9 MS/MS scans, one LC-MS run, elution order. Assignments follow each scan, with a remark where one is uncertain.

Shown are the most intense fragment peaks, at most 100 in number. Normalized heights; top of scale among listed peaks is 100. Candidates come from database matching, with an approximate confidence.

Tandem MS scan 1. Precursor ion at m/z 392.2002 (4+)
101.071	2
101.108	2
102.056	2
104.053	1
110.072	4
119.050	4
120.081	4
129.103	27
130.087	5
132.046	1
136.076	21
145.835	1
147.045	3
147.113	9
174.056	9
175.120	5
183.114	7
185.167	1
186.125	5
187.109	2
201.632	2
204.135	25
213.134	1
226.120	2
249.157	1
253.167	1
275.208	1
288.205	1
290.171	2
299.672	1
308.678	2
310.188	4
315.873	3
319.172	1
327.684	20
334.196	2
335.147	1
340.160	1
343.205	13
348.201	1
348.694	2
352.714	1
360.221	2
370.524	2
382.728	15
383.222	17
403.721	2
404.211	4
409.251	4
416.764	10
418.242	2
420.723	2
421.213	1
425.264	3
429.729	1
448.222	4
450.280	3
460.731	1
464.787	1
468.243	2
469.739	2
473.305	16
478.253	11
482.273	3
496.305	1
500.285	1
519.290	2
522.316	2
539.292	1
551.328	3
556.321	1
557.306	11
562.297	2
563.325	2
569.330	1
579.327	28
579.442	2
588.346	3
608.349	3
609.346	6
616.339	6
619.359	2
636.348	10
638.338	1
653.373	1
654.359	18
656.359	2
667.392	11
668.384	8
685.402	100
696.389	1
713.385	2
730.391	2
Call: FGKYDPQNPTKDR (probable, 90%)
Mods: none
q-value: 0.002
Precursor neutral mass: 1564.772 Da
Interpreted peaks: 101.071 (Q immonium), 101.108 (K immonium), 120.081 (F immonium), 136.076 (Y immonium), 175.120 (y1), 299.672 (y5-H2O(2+)), 308.678 (y5(2+)), 319.172 (y8(3+)), 418.242 (y3), 420.723 (y7-H2O(2+)), 421.213 (y7-NH3(2+)), 429.729 (y7(2+)), 469.739 (y8-NH3(2+)), 478.253 (y8(2+)), 519.290 (y4), 616.339 (y5), 730.391 (y6)

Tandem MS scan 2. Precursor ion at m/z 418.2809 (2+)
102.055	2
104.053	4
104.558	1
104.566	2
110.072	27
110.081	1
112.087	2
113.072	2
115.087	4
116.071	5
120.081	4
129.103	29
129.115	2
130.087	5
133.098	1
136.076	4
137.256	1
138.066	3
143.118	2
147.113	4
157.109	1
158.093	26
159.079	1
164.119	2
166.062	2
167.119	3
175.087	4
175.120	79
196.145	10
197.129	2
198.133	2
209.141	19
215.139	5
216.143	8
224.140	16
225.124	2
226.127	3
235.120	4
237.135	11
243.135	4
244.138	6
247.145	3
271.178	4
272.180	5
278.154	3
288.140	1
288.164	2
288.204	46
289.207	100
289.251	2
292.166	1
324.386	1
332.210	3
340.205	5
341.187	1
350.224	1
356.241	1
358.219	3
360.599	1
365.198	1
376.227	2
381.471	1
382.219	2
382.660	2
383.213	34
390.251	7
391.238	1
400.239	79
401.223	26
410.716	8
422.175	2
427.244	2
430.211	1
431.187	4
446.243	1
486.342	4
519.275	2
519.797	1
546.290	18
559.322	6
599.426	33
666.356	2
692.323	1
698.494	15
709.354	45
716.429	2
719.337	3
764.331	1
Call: HVLIVVR (favoured, 75%)
Precursor neutral mass: 834.547 Da
Interpreted peaks: 110.072 (H immonium), 112.087 (R-NH3 immonium), 129.115 (R immonium), 157.109 (y1-H2O), 158.093 (y1-NH3), 175.120 (y1), 209.141 (a2), 237.135 (b2), 332.210 (b3-H2O), 350.224 (b3), 486.342 (y4), 599.426 (y5), 698.494 (y6)

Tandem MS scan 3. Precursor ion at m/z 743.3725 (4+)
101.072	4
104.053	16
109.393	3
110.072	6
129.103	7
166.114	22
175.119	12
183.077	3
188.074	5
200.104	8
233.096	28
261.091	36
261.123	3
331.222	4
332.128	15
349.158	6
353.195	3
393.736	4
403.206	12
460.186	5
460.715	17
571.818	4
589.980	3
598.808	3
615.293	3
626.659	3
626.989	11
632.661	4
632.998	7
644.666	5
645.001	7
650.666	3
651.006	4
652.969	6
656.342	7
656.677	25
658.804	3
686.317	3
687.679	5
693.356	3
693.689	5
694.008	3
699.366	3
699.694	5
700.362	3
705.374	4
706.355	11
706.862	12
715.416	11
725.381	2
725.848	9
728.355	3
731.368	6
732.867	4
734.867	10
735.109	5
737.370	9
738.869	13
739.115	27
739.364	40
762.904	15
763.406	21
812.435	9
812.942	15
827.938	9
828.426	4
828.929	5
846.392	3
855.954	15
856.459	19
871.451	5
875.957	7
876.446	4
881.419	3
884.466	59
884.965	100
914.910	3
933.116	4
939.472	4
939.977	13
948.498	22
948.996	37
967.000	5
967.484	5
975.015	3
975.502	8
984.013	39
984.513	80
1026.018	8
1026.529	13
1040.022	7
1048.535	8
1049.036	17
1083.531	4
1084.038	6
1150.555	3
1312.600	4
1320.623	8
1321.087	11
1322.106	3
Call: VYRRDDDATHSPMFHQVEGLAVDRR (probable, 90%)
Mods: none
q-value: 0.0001
Precursor neutral mass: 2969.461 Da
Interpreted peaks: 101.072 (Q immonium), 104.053 (M immonium), 110.072 (H immonium), 166.114 (y2(2+)), 175.119 (y1), 331.222 (y2), 393.736 (y7(2+)), 403.206 (b6(2+)), 460.715 (b7(2+)), 571.818 (y10(2+)), 615.293 (b10(2+)), 626.989 (y16(3+)), 652.969 (b16(3+)), 658.804 (b11(2+)), 705.374 (y12-NH3(2+)), 738.869 (precursor-H2O(4+)), 739.115 (precursor-NH3(4+)), 739.364 (precursor-NH3(4+) 13C), 827.938 (y14(2+)), 846.392 (b14(2+)), 871.451 (y15(2+)), 914.910 (b15(2+)), 939.977 (y16(2+)), 1026.018 (y18(2+)), 1083.531 (y19(2+)), 1084.038 (y19(2+) 13C), 1320.623 (b23(2+))

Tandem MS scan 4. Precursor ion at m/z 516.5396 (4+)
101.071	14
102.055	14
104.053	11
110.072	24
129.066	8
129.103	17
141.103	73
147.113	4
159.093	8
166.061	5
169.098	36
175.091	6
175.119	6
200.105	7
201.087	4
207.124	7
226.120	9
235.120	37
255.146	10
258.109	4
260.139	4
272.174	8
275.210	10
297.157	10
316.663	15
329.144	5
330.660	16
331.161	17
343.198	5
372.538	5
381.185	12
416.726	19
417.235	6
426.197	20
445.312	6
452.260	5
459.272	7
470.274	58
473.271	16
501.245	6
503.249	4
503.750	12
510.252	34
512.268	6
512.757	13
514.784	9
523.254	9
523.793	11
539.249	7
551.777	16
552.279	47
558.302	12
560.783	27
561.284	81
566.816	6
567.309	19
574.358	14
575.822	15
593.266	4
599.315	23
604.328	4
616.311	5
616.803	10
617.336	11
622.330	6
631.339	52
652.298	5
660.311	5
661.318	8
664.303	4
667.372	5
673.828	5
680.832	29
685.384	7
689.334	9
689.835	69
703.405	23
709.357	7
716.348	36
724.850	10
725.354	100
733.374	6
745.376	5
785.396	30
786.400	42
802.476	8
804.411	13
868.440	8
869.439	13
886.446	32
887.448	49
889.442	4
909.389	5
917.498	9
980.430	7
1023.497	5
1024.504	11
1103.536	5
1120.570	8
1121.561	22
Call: RREYINITSQVEEAVKK (secure, 99%)
Mods: none
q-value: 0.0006
Precursor neutral mass: 2062.129 Da
Interpreted peaks: 101.071 (Q immonium), 102.055 (E immonium), 129.103 (y1-H2O), 147.113 (y1), 275.210 (y2), 343.198 (y6-H2O(2+)), 416.726 (b6(2+)), 445.312 (y4), 473.271 (b7(2+)), 514.784 (b8-H2O(2+)), 523.793 (b8(2+)), 558.302 (b9-H2O(2+)), 567.309 (b9(2+)), 574.358 (y5), 622.330 (b10-H2O(2+)), 631.339 (b10(2+)), 703.405 (y6), 802.476 (y7)

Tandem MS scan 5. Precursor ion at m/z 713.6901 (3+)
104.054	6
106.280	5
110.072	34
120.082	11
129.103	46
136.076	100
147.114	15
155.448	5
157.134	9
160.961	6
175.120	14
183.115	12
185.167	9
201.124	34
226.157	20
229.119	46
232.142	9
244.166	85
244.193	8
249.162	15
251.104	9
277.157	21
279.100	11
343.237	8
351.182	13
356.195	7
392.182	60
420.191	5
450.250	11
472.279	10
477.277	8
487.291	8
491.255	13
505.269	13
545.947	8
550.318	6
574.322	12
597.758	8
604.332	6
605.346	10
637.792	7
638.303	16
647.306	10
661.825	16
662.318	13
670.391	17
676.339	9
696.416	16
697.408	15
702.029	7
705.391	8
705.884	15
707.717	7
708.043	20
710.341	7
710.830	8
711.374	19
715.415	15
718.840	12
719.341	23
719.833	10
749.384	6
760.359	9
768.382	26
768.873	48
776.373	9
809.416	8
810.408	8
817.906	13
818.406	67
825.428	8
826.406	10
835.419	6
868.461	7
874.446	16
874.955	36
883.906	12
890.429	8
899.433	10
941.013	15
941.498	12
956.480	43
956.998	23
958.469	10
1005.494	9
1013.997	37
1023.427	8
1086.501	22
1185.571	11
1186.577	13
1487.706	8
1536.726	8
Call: IDYLVVNHVEMDHSGSVPK (secure, 99%)
Mods: none
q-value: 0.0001
Precursor neutral mass: 2138.048 Da
Interpreted peaks: 104.054 (M immonium), 110.072 (H immonium), 129.103 (y1-H2O), 136.076 (Y immonium), 147.114 (y1), 201.124 (a2), 226.157 (y2-H2O), 229.119 (b2), 244.166 (y2), 343.237 (y3), 351.182 (internal-VNH), 356.195 (y7(2+)), 392.182 (b3), 450.250 (internal-VVNH), 477.277 (a4), 487.291 (y5), 491.255 (internal-DYLV), 505.269 (b4), 574.322 (y6), 604.332 (b5), 661.825 (y12(2+)), 711.374 (y7), 718.840 (y13(2+)), 768.382 (y14(2+)), 817.906 (y15(2+)), 826.406 (y8), 874.446 (y16(2+)), 1086.501 (y10), 1185.571 (y11), 1186.577 (y11 13C)

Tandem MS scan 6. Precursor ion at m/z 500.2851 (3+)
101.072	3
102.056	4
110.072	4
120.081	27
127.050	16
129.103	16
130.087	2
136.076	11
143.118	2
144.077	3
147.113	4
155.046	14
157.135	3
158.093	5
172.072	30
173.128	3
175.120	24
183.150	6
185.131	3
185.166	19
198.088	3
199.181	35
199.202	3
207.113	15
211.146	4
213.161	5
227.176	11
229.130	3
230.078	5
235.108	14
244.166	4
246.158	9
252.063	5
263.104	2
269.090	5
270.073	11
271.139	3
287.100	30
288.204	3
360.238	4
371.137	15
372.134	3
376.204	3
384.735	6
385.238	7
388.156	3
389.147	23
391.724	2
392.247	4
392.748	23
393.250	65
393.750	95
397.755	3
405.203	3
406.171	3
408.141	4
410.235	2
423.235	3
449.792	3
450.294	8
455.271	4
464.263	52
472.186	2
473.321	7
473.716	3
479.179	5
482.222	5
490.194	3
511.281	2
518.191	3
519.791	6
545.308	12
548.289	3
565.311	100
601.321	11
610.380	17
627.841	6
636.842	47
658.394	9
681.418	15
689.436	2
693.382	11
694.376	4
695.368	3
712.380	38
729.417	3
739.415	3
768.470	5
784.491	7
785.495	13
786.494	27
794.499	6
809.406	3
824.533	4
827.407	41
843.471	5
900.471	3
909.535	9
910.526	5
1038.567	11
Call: IIAYEDLAHLRGK (secure, 99%)
Mods: none
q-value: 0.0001
Precursor neutral mass: 1497.833 Da
Interpreted peaks: 102.056 (E immonium), 110.072 (H immonium), 129.103 (y1-H2O), 130.087 (y1-NH3), 136.076 (Y immonium), 147.113 (y1), 199.181 (a2), 227.176 (b2), 360.238 (y3), 397.755 (y7(2+)), 455.271 (y8(2+)), 473.321 (y4), 511.281 (y9-NH3(2+)), 519.791 (y9(2+)), 601.321 (y10(2+)), 610.380 (y5), 627.841 (y11-H2O(2+)), 636.842 (y11(2+)), 681.418 (y6), 693.382 (y12(2+)), 794.499 (y7), 909.535 (y8), 1038.567 (y9)
Probable second peptide in the scan: GNDFTAFAR (2+, m/z 499.74): 172.072 (b2), 175.120 (y1), 246.158 (y2), 287.100 (b3), 464.263 (y4), 565.311 (y5), 712.380 (y6), 827.407 (y7)

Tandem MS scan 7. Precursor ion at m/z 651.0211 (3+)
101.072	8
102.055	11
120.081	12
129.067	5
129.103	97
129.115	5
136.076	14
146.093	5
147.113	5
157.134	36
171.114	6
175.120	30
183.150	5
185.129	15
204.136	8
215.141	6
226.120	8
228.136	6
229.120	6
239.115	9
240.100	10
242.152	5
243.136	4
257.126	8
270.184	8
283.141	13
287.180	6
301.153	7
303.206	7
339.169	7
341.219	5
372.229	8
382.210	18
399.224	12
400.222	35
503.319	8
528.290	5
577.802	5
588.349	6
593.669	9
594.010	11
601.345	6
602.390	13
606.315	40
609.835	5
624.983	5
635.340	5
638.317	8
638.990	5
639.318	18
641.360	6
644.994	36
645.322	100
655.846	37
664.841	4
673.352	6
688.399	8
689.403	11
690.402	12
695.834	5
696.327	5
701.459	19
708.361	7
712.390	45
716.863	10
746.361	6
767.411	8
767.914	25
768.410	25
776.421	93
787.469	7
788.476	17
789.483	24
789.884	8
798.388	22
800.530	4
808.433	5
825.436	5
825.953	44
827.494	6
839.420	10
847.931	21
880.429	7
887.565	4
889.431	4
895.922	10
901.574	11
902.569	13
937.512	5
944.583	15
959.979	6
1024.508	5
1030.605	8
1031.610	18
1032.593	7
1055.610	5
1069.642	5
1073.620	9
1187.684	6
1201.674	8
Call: GDKVQLVGFGTFEIRER (secure, 99%)
Mods: none
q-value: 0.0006
Precursor neutral mass: 1950.041 Da
Interpreted peaks: 101.072 (Q immonium), 102.055 (E immonium), 120.081 (F immonium), 129.115 (R immonium), 175.120 (y1), 283.141 (b3-H2O), 287.180 (y4(2+)), 301.153 (b3), 341.219 (internal-VQL), 382.210 (b4-H2O), 399.224 (b8(2+)), 400.222 (b4), 577.802 (y9(2+)), 593.669 (y15(3+)), 606.315 (y10(2+)), 641.360 (b6), 655.846 (y11(2+)), 712.390 (y12(2+)), 767.411 (y13-H2O(2+)), 767.914 (y13-NH3(2+)), 768.410 (y13-NH3(2+) 13C), 776.421 (y13(2+)), 825.953 (y14(2+))
Probable second peptide in the scan: LGVEIVTNAVVGK (2+, m/z 649.89): 147.113 (y1), 171.114 (b2), 204.136 (y2), 270.184 (b3), 303.206 (y3), 688.399 (y7), 787.469 (y8)

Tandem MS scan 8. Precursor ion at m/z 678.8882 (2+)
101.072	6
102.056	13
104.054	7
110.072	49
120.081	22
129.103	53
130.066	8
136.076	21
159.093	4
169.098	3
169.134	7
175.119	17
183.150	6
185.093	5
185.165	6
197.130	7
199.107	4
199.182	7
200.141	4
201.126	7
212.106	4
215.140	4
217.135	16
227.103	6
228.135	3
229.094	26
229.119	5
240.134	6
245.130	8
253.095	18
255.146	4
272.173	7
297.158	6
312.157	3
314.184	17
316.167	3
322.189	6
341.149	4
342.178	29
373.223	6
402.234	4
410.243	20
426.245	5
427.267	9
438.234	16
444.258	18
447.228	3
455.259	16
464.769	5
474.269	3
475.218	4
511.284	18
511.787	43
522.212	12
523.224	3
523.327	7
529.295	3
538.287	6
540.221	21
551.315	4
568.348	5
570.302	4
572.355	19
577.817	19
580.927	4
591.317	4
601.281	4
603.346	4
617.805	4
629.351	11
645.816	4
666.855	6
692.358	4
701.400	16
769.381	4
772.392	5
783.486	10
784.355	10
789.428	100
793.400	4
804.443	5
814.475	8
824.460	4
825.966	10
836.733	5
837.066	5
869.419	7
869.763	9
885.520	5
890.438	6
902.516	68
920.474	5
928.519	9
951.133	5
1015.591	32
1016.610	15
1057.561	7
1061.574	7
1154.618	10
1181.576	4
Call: GGNLIIPAFAVER (secure, 99%)
Mods: none
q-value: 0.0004
Precursor neutral mass: 1355.762 Da
Interpreted peaks: 102.056 (E immonium), 120.081 (F immonium), 175.119 (y1), 229.094 (b3), 314.184 (a4), 316.167 (internal-PAF), 342.178 (b4), 427.267 (a5), 438.234 (b5-NH3), 447.228 (internal-FAVE), 455.259 (b5), 474.269 (y4), 551.315 (b6-NH3), 568.348 (b6), 789.428 (y7), 902.516 (y8), 1015.591 (y9)

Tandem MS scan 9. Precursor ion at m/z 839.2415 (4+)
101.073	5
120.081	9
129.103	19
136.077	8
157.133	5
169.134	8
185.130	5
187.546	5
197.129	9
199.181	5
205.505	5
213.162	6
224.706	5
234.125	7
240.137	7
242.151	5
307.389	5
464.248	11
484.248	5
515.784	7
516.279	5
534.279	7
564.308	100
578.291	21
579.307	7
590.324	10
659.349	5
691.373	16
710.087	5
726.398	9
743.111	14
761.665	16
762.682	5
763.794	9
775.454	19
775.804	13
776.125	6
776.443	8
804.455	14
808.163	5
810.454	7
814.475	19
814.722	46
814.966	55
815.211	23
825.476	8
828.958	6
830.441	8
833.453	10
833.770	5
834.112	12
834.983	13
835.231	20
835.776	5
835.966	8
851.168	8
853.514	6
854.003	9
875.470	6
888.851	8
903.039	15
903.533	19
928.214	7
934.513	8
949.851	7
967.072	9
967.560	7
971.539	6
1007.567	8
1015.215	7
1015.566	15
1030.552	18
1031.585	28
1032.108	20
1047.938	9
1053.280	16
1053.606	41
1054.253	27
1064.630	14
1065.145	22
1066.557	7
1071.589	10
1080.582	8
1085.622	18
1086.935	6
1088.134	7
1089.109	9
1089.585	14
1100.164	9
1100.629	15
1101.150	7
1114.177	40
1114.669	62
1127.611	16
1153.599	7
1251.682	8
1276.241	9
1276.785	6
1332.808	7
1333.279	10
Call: VPLDQIREDLIEKVVRPIIPPELLNSTTR (secure, 99%)
Mods: none
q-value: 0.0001
Precursor neutral mass: 3352.937 Da
Interpreted peaks: 169.134 (a2), 197.129 (b2), 464.248 (y4), 515.784 (y9(2+)), 564.308 (y10(2+)), 578.291 (y5), 590.324 (b10(2+)), 691.373 (y6), 743.111 (b19(3+)), 775.454 (b20(3+)), 804.455 (y7), 814.475 (y28(4+)), 814.722 (y28(4+) 13C), 814.966 (y28(4+) 13C2), 815.211 (y28(4+) 13C3), 834.983 (precursor-NH3(4+)), 835.231 (precursor-NH3(4+) 13C), 853.514 (y15(2+)), 903.039 (y16(2+)), 903.533 (y16(2+) 13C), 934.513 (b8-NH3), 967.072 (y17(2+)), 1015.566 (y26(3+)), 1030.552 (y9), 1053.280 (y27(3+)), 1053.606 (y27(3+) 13C), 1066.557 (b9), 1085.622 (y28(3+)), 1088.134 (y19(2+)), 1114.177 (b19(2+)), 1127.611 (y10)

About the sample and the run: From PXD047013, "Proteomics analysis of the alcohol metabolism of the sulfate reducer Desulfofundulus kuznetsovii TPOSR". In terms of species, the sample is from Desulfofundulus sp. TPOSR. The study asks which enzymes a newly isolated thermophilic sulfate reducer uses to oxidise methanol, since its methyl transferase operon is incomplete. Cells were grown with sulfate and methanol, ethanol or lactate as electron donor, in medium with or without cobalt and vitamin B12, and whole-cell proteomes were compared by label-free quantification. Sample details: strain: TPOSR (DSM 110707); genome: GCF_011393055.1; material: cells; treatment: lactate (20 mM) as electron donor; time: mid-exponential phase. Proteins were digested with trypsin. MS2 spectra: HCD, acquired on Orbitrap Exploris 480.